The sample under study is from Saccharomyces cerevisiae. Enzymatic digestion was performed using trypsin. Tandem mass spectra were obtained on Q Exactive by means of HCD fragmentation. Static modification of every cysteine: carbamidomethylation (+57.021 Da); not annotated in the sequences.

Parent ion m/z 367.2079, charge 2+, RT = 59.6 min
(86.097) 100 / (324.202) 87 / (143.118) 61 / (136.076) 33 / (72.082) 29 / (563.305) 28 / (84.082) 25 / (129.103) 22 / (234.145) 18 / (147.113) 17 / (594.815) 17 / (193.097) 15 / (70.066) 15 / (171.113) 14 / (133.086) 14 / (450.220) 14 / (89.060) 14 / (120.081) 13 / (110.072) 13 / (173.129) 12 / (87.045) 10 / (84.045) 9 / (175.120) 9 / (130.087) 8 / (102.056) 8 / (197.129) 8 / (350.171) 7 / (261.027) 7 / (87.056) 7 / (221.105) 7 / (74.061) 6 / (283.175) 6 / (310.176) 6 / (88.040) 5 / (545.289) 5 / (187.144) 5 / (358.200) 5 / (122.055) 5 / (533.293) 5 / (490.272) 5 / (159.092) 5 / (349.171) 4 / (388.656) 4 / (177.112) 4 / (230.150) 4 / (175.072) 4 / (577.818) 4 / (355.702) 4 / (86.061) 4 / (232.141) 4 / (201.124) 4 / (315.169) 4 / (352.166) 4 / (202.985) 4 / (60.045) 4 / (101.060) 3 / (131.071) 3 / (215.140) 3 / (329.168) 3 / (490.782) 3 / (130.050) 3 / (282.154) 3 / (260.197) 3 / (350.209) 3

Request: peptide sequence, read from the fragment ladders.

At charge 2+, a precursor m/z of 367.2079 gives a neutral mass of 732.401 Da.

The y ladder begins at 19.018 (water plus a proton) and is read from the C-terminus:
y1 147.113: +128.095 = K
y2 234.145: +87.032 = S
y3 349.171: +115.026 = D
y4 450.220: +101.049 = T
y5 563.305: +113.085 = L/I
Subtract the last y ion from the whole peptide (MH+): 170.10 = possibly A + V, or G + L/I

Result: [170.10 Da]LTDSK, incomplete where a mass is shown. Mass does not tell L from I, so L stands for either.

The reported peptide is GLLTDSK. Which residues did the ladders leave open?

170.10 Da is GL, whose residues add up to 170.106.
Peptide mass: 732.402 Da (calculated).

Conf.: 95%
Marked peaks: 147.11 y(1) | 234.15 y(2) | 349.17 y(3) | 450.22 y(4) | 563.31 y(5) | 282.15 y(5) 2+ | 171.11 b(2) | 129.10 y(1)-H2O | 130.09 y(1)-NH3 | 545.29 y(5)-H2O | 143.12 a(2) | 358.20 p-H2O 2+ | 60.05 S immonium | 74.06 T immonium | 84.08 K-NH3 immonium | 86.10 L/I immonium | 88.04 D immonium